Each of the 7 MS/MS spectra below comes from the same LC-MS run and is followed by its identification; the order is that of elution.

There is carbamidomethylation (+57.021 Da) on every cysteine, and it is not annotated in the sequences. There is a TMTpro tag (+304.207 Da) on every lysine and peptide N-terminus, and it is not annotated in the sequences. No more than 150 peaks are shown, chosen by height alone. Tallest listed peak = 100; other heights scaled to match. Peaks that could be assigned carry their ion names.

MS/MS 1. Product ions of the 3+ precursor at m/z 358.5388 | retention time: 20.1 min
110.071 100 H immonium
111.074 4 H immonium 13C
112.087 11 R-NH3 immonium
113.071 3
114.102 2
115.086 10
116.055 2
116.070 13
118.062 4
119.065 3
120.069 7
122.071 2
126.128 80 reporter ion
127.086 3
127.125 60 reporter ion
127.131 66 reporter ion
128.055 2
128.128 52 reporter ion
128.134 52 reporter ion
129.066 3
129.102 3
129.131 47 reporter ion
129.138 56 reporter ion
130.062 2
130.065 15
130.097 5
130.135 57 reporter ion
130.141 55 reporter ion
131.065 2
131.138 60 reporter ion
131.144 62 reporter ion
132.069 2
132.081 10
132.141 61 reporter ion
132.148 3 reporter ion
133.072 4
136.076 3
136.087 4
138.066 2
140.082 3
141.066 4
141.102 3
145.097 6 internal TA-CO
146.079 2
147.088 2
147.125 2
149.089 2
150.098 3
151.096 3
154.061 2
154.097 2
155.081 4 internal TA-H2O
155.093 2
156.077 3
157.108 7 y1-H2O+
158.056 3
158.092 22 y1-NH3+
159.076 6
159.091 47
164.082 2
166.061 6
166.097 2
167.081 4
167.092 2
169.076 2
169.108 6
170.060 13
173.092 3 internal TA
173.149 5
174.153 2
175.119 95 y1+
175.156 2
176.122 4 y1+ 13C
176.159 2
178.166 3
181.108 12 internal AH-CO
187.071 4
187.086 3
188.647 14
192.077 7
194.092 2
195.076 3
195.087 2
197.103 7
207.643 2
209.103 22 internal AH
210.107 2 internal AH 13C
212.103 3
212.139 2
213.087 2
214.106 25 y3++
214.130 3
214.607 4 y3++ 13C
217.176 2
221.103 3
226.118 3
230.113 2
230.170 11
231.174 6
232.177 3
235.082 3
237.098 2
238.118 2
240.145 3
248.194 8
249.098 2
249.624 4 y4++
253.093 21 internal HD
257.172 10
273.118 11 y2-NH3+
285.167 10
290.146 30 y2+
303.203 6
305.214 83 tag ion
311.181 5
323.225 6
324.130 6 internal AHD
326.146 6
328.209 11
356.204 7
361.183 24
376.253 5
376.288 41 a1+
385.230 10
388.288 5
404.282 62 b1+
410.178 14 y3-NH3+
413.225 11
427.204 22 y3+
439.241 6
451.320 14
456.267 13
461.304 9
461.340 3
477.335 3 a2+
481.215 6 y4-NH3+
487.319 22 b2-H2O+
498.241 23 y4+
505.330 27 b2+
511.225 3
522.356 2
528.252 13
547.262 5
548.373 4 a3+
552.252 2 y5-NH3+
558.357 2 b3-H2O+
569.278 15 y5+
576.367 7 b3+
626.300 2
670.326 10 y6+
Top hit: VTAAHDR
Estimated probability: 0.99

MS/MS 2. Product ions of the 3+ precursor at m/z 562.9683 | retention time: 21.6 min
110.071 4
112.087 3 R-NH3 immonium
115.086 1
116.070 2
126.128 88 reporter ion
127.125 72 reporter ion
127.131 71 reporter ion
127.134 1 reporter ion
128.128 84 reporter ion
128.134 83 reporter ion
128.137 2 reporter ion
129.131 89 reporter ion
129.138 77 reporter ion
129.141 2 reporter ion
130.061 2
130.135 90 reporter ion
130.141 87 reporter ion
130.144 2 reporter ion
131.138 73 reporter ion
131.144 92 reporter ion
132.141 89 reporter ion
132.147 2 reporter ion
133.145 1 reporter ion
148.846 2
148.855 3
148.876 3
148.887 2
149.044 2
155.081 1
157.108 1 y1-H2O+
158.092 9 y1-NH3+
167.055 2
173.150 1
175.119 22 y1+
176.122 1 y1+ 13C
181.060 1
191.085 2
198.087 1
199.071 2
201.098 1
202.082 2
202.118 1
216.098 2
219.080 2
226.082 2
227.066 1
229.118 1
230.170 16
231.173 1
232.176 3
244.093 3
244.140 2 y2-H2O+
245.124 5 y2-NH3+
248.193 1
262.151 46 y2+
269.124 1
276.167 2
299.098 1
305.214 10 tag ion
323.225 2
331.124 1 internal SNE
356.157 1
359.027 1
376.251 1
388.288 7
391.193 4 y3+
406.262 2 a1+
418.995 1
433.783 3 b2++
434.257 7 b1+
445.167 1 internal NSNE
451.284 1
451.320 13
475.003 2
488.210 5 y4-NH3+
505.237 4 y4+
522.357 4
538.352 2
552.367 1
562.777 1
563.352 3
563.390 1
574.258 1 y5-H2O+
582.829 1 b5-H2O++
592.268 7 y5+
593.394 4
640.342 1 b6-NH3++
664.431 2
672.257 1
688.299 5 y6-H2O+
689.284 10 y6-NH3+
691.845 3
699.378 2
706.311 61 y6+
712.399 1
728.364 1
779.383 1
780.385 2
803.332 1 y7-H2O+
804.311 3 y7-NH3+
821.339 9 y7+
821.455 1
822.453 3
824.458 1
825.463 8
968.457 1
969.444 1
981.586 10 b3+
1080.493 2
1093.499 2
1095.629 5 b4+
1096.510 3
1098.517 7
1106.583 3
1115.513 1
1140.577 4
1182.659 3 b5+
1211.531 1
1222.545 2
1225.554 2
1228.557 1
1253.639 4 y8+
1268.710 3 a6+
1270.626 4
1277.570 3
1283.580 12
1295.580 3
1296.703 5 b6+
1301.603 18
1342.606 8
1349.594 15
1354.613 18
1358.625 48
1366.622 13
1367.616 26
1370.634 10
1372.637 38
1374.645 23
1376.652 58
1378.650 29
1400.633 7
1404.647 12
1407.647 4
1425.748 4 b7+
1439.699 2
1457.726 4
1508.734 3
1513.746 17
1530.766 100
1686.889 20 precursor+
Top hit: EKDNSNESR
Estimated probability: 0.99

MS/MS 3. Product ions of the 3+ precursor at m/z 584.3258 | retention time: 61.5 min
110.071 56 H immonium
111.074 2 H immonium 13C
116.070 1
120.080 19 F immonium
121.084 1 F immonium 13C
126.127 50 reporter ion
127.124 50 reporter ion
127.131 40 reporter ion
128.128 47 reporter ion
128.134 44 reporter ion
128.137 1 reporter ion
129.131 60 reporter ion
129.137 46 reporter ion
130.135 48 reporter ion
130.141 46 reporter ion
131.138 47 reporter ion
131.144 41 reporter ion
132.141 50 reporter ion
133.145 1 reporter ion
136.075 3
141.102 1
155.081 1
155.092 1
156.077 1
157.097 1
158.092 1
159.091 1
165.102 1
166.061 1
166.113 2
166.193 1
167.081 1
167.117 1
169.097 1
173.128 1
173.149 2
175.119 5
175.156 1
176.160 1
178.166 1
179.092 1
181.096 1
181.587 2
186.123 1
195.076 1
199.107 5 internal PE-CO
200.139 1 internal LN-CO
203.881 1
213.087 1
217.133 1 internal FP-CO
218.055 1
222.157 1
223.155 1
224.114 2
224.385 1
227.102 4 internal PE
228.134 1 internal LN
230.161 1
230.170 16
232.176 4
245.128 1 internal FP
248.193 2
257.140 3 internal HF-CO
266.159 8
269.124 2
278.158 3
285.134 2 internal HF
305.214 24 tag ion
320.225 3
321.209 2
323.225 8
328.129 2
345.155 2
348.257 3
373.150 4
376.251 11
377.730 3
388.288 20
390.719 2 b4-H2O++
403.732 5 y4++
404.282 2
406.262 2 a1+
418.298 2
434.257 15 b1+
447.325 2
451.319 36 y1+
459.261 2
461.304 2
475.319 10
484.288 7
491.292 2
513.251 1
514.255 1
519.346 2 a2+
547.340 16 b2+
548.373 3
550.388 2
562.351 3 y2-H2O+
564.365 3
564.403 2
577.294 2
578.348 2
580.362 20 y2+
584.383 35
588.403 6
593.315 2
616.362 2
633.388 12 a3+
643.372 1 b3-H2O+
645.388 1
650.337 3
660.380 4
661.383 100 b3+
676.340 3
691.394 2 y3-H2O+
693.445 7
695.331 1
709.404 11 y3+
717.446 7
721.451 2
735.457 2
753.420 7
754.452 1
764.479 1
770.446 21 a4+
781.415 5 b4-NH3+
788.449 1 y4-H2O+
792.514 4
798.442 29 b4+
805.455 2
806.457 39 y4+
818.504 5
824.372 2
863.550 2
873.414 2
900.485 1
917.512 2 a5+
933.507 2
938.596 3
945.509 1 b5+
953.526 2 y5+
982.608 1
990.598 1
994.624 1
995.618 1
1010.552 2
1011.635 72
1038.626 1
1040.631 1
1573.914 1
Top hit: ELNHFPEEK
Estimated probability: 0.99

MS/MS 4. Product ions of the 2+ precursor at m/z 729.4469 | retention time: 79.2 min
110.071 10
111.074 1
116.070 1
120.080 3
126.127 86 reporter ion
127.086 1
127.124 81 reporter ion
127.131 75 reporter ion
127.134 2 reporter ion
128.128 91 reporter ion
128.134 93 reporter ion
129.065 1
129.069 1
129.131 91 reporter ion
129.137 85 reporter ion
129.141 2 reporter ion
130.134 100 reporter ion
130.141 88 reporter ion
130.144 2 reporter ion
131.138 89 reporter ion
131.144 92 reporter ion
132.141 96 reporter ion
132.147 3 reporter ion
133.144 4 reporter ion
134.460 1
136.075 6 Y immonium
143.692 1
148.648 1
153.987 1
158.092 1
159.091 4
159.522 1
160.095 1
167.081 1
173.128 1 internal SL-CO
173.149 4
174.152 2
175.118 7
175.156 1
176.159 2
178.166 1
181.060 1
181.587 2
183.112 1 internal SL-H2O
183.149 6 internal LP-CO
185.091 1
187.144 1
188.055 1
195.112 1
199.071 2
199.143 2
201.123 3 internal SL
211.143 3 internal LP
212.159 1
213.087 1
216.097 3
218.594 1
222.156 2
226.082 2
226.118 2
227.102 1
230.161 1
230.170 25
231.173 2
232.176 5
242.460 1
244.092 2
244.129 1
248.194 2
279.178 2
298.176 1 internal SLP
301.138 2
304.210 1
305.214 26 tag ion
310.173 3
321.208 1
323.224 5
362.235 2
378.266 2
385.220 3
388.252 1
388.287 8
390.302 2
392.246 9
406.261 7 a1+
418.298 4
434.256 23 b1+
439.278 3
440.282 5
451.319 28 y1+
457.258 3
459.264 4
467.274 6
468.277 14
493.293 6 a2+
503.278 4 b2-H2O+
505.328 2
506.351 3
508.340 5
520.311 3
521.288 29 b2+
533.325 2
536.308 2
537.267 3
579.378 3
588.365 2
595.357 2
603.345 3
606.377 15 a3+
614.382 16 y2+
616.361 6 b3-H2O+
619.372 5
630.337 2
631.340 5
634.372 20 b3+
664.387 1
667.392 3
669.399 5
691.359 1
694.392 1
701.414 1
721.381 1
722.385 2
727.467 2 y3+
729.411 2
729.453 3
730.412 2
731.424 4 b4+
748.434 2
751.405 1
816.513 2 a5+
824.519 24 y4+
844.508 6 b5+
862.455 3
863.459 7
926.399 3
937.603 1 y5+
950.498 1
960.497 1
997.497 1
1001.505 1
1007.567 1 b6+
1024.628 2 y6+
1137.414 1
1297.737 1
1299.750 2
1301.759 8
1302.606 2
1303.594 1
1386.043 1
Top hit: ESLPIYK
Estimated probability: 0.99

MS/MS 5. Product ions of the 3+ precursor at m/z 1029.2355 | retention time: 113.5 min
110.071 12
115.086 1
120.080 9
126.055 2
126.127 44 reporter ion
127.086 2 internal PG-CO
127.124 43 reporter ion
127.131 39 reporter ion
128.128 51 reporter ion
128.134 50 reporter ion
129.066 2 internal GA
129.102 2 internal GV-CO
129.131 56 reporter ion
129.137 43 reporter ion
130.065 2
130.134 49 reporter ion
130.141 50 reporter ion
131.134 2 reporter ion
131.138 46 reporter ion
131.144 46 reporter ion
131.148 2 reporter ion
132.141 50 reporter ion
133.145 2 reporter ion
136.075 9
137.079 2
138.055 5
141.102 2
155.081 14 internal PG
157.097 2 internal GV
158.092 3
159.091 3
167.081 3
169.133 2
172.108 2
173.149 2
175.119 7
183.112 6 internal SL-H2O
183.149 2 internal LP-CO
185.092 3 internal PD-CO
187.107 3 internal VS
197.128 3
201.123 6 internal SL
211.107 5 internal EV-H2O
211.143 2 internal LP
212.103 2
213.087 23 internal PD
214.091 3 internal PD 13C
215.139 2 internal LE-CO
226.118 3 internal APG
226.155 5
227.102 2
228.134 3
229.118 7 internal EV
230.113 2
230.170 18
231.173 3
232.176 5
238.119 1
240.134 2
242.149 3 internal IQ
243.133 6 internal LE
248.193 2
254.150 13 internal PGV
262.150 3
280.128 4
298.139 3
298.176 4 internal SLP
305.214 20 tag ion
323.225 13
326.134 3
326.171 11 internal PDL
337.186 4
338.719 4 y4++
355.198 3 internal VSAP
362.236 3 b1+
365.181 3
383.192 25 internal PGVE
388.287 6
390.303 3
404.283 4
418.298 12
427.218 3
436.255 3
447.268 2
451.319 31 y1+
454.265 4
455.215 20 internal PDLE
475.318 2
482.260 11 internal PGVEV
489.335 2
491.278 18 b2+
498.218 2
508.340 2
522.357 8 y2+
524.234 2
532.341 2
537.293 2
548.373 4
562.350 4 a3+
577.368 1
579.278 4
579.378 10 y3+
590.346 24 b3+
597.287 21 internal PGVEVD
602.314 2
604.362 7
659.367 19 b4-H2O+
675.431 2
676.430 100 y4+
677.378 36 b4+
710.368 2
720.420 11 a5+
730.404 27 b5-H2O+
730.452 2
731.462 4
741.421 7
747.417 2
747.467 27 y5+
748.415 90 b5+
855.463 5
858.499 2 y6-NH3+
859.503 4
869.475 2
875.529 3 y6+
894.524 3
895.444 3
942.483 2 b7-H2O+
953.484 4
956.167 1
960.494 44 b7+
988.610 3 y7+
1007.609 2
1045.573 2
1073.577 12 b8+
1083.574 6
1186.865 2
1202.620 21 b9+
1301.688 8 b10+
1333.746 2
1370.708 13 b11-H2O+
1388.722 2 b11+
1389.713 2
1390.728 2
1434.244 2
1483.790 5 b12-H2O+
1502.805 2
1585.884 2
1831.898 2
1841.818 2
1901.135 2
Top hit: GEVSAPDLEVSLPGVEVDIQAPGAK
Estimated probability: 0.99

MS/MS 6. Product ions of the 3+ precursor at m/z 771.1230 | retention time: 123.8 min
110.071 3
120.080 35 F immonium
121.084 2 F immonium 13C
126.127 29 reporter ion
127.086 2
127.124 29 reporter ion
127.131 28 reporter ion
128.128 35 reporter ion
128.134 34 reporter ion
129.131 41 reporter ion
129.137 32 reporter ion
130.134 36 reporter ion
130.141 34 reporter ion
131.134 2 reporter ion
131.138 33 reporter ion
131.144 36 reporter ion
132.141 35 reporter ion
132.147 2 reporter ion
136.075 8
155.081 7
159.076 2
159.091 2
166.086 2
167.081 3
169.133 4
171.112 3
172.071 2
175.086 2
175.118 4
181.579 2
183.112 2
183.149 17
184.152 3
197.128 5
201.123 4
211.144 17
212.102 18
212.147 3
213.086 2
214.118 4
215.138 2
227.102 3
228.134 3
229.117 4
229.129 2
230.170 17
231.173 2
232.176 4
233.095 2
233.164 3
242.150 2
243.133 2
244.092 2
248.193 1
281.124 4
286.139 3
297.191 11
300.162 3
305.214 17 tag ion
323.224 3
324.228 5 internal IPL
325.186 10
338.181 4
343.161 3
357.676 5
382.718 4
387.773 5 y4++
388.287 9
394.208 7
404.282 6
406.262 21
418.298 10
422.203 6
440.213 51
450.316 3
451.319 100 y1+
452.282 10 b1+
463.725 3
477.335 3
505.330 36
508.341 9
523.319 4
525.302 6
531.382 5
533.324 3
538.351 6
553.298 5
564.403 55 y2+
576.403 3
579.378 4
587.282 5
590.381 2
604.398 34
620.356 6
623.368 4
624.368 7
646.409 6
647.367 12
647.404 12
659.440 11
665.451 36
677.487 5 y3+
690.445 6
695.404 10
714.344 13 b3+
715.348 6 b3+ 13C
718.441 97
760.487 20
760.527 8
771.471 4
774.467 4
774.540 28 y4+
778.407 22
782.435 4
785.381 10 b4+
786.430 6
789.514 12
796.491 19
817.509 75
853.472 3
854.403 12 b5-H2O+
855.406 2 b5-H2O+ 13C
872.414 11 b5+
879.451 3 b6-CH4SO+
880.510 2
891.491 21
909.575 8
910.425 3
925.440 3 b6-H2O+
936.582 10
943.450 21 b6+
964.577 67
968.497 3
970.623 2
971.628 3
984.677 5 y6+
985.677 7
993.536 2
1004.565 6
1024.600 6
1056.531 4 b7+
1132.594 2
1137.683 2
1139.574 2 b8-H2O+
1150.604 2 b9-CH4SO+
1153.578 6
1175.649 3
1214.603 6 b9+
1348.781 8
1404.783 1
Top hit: FM[Oxidation]DASALTGIPLPLIK
Estimated probability: 0.99

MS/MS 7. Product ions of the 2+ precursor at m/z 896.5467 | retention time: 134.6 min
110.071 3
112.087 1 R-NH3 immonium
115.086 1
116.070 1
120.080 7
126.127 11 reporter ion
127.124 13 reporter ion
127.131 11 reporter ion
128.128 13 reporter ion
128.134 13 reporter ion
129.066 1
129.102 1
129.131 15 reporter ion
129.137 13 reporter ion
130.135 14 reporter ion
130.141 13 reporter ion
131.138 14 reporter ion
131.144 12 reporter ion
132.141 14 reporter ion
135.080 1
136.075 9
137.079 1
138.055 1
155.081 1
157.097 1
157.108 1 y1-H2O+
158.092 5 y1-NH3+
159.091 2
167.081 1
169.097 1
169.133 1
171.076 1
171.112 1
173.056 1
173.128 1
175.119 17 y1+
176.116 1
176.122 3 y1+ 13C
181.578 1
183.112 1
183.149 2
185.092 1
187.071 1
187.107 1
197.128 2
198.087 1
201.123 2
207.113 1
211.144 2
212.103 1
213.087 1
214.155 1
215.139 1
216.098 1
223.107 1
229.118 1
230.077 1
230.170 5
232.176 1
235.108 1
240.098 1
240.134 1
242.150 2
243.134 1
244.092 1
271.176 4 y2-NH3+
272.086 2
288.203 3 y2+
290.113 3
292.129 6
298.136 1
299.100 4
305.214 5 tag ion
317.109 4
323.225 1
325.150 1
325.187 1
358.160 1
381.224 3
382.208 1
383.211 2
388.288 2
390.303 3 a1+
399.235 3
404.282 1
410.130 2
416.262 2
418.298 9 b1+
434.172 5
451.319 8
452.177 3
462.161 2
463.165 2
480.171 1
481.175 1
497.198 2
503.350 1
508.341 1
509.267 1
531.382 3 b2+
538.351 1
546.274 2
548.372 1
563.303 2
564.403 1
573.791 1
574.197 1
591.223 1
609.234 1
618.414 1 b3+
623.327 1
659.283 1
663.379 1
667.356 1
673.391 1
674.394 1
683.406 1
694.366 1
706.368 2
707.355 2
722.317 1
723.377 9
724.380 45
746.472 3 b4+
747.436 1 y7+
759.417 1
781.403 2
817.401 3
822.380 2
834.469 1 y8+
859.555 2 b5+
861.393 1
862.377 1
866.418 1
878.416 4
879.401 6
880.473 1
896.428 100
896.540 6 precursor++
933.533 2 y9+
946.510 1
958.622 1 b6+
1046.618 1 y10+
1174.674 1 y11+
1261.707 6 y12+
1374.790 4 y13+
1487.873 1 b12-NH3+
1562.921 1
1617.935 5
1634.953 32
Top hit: LISQIVSSITASLR
Estimated probability: 0.99

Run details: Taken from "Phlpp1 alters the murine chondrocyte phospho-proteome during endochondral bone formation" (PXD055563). Species of origin: Mus musculus. Sample conditions: material: chondrocytes; extract: total protein (unenriched); fraction: 09. Enzymatic digestion was performed using trypsin. Acquired on Orbitrap Fusion Lumos.